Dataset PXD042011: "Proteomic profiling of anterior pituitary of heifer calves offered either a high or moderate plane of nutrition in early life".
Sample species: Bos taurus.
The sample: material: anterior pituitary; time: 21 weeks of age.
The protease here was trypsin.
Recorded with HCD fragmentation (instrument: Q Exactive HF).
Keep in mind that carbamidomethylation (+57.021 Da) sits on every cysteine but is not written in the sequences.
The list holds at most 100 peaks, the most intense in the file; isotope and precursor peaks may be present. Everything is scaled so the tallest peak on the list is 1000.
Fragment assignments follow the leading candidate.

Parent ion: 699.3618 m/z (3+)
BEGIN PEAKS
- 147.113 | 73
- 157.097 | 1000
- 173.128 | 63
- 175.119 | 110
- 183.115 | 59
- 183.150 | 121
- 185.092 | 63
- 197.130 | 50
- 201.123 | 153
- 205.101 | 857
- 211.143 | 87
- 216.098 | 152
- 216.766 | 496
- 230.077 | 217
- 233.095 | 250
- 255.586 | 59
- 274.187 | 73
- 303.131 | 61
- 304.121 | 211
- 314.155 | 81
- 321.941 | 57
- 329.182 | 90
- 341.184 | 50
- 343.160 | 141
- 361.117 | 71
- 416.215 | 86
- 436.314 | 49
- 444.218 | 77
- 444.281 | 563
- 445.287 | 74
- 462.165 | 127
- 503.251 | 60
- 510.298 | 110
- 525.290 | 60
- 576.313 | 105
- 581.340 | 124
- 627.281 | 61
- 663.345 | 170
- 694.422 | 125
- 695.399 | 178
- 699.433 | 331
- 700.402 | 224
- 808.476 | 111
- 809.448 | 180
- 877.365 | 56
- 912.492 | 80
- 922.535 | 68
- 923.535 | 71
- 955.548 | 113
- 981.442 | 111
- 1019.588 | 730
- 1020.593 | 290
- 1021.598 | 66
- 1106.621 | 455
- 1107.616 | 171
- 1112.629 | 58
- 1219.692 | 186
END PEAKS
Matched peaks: 147.113 y(1) +K | 444.281 y(4) +PSL | 581.340 y(5) +H | 694.422 y(6) +L | 809.448 y(7) +D | 922.535 y(8) +L | 1019.588 y(9) +P | 510.298 y(9)(2+) | 1106.621 y(10) +S | 1219.692 y(11) +L | 233.095 b(2) +TM | 462.165 b(4) +ND | 877.365 b(8) | 205.101 a(2) | 157.097 SP-28 internal | 173.128 LS-28 internal | 183.150 PL-28 internal | 185.092 SP internal | 201.123 LS internal | 211.143 PL internal | 216.098 SQ internal | 230.077 ND internal | 303.131 SSQ internal | 329.182 SQL internal | 343.160 NDL internal | 361.117 MND internal | 416.215 LSSQ internal | 576.313 PLDLH internal | 445.287 y(4) M+1 | 923.535 y(8) M+1 | 1020.593 y(9) M+1 | 1021.598 y(9) M+2 | 1107.616 y(10) M+1
Call: TMNDLSSQLSPLDLHPSLK (confidence 0.99)
Modified residues: none | Theoretical neutral mass: 2095.0620 Da | Share of listed intensity explained: 70% | Bonds covered: 11 of 18 | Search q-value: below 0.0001 | Protein match: Utrophin (UTRN, A0AAA9TJR2) | Observed mass: 2095.064 Da